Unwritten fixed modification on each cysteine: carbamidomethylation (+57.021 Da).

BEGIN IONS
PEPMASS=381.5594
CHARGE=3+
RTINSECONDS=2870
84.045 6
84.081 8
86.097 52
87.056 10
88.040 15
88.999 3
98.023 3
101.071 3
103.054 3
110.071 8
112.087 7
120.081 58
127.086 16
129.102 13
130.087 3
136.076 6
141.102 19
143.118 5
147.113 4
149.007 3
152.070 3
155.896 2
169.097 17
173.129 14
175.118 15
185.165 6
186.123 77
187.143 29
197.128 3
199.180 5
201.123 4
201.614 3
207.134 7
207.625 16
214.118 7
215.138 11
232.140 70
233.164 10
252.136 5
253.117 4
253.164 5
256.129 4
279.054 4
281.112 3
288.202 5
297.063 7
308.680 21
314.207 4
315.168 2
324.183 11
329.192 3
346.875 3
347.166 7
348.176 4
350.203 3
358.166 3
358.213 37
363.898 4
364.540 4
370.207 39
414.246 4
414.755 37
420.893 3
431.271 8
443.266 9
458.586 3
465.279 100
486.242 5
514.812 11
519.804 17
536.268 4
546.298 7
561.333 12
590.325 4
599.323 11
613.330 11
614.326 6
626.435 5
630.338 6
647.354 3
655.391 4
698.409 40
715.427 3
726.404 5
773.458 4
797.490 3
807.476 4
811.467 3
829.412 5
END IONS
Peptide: NVTLVIRDGR
Estimated confidence: 0.99
Could also be: none
Share of listed intensity explained: 52%
Cleavages seen: 9 of 9
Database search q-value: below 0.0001
From protein: Inner spore coat protein (BATR1942_18400, A0ABM5M311)
Precursor neutral mass: 1141.656 Da
Order not shown by the fragments: none
What each peak is: imm L/I = 86.097 | a_1 = 87.056 | imm D = 88.040 | imm R-17 = 112.087 | internal VT-28 = 173.129 | y_1 = 175.118 | a_2 = 186.123 | internal TL-28 = 187.143 | internal TL-18 = 197.128 | internal VT = 201.123 | b_2 = 214.118 | internal TL = 215.138 | y_2 = 232.140 | y_4^2+ = 252.136 | y_5^2+ = 308.680 | internal VTL = 314.207 | b_3 = 315.168 | y_3 = 347.166 | y_6^2+ = 358.213 | y_7^2+ = 414.755 | y_8^2+ = 465.279 | y_4-17 = 486.242 | y_9^2+ = 514.812 | y_5-17 = 599.323

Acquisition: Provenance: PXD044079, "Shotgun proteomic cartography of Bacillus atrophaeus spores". Sample origin: Bacillus atrophaeus ATCC 9372. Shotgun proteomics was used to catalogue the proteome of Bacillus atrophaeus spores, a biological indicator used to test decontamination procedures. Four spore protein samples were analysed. Digestion: trypsin. Instrument of acquisition: Q Exactive HF.